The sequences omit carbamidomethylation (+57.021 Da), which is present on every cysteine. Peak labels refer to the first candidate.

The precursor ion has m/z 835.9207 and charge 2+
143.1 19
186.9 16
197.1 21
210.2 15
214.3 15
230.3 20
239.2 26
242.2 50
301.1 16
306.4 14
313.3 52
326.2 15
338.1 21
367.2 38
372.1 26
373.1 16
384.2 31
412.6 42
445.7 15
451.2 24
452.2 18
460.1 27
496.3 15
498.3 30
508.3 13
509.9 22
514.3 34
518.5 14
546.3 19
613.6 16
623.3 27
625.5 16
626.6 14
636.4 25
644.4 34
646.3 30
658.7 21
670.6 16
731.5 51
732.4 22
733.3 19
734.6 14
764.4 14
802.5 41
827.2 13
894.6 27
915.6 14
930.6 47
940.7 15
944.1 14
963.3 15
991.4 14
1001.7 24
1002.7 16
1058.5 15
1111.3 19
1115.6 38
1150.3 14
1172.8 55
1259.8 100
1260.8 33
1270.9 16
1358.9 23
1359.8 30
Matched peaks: 143.1 b2 | 214.3 a3 | 242.2 b3 | 313.3 b4 | 412.6 b5 | 613.6 b8 | 644.4 y6 | 670.6 b9 | 731.5 y7 | 732.4 y7 iso1 | 802.5 y8 | 827.2 parent-H2O²⁺ | 930.6 y10 | 940.7 b13 | 1001.7 y11 | 1002.7 y11 iso1 | 1058.5 y12 | 1115.6 y13 | 1172.8 y14 | 1259.8 y15 | 1260.8 y15 iso1 | 1358.9 y16
Proposed sequence: AAVAVSGGGAGAASPAAEEK
Assignment confidence: 0.99
Monoisotopic mass: 1669.8271 Da | Explained intensity: 46% | Backbone bonds with an ion: 12 of 19 | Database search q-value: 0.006 | Specificity: one end was not made by the enzyme | Order not shown by the fragments: G11-A12, P15-K20

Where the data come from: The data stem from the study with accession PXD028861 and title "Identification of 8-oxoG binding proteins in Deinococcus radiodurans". Species sampled: Deinococcus radiodurans R1 = ATCC 13939 = DSM 20539. Experimental condition: strain: R1 (ATCC 13939); material: whole-cell lysate; genotype: wild type; treatment: 8-oxoG-modified RNA bait; medium: TGY; time: harvested at OD600 0.8; extract: RNA affinity pull-down eluate. Digestion was done with trypsin. Tandem mass spectra were obtained by HCD. Fragment masses are of low resolution, good to about 0.5 m/z.